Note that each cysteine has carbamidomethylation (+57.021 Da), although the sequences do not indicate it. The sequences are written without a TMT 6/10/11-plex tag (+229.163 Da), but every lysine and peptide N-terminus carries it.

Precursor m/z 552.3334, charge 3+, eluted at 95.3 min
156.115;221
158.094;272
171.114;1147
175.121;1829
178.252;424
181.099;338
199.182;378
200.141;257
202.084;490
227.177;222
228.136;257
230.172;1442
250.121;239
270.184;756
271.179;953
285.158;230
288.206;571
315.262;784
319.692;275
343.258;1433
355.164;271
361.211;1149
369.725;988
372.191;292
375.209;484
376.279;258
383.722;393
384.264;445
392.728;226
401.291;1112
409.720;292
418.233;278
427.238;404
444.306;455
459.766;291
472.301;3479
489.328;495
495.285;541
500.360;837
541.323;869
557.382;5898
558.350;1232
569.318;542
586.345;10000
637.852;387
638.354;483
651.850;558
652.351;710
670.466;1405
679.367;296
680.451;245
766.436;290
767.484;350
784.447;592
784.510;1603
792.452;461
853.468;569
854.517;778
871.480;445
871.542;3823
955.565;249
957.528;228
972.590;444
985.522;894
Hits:
1. IENPTSNLGVIIR, 99%
Modified residues: only the fixed ones | Chemical formula: C70[13C]4H128N19[15N]O22 | Calculated mass: 1653.9617 Da | Error: +10.1 ppm | Cleavages seen: 12 of 12 | Observed mass: 1653.978 Da | Order not fixed by the main ion series: none
Assignments: y1-NH3+ (158.094) | internal LG (171.114) | y1+ (175.121) | internal II-CO (199.182) | internal NL-CO (200.141) | internal SN (202.084) | internal II (227.177) | internal NL (228.136) | whole tag (230.172) | internal LGV (270.184) | y2-NH3+ (271.179) | internal NLG (285.158) | y2+ (288.206) | a1+ (315.262) | b1+ (343.258) | internal SNLG (372.191) | y3-NH3+ (384.264) | y3+ (401.291) | a2+ (444.306) | b2+ (472.301) | y4+ (500.360) | y5+ (557.382) | a3+ (558.350) | b3-NH3+ (569.318) | b3+ (586.345) | y6+ (670.466) | b5-H2O+ (766.436) | y7-NH3+ (767.484) | b5+ (784.447) | y7+ (784.510) | b6-H2O+ (853.468) | y8-NH3+ (854.517) | b6+ (871.480) | y8+ (871.542) | y9-NH3+ (955.565) | a7+ (957.528) | y9+ (972.590) | b7+ (985.522)

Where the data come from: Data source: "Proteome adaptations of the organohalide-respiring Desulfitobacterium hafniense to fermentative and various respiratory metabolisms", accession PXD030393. The sample analysed here came from Desulfitobacterium hafniense DCB-2. Conditions of this sample: strain: DCB-2; material: cells; extract: OFF-Gel peptide fraction; fraction: 07. Digestion of the proteins employed trypsin. For these measurements the instrument was Orbitrap Fusion Lumos and fragmentation was done by HCD.